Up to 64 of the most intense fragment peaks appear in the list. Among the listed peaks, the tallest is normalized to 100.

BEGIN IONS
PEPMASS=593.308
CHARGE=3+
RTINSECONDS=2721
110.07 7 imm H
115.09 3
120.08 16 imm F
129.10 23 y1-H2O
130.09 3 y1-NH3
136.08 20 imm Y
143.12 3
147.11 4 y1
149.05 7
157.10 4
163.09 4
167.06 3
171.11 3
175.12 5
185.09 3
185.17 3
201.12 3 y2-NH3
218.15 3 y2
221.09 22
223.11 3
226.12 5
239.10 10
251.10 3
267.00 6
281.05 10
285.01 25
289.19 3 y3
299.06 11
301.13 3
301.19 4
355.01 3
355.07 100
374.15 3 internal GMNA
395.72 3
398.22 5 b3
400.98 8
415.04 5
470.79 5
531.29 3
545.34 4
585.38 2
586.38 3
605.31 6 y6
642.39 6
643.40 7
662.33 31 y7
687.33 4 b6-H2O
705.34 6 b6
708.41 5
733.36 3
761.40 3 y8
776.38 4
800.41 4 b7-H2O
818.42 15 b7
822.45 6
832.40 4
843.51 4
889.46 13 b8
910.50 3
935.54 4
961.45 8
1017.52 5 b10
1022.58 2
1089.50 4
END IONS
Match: LFHYGSLAAGVGMNAAAK
Confidence: 0.99
Modifications: none
Calculated mass: 1776.8981 Da
Intensity explained: 34%
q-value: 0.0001
Protein match: Atypical kinase COQ8, mitochondrial (COQ8, P27697)
Position in protein: 78-95
Taxon: Saccharomyces cerevisiae
Neutral mass: 1776.902 Da
Order taken from the database: L1-H3, Y4-S6, A9-G10, M13-A15
Likely co-fragmented peptide: YSLNYAVISR [z=2] - y1 175.12, b2 251.10, y5 545.34, y6 708.41, y7 822.45, y8 935.54, y9 1022.58

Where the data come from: Sample species: Saccharomyces cerevisiae. Recorded for this sample: material: mitochondria; genotype: wild type; method: Orbitrap Exploris 480, DDA positive mode. Protein cleavage by trypsin. Fragmentation | HCD.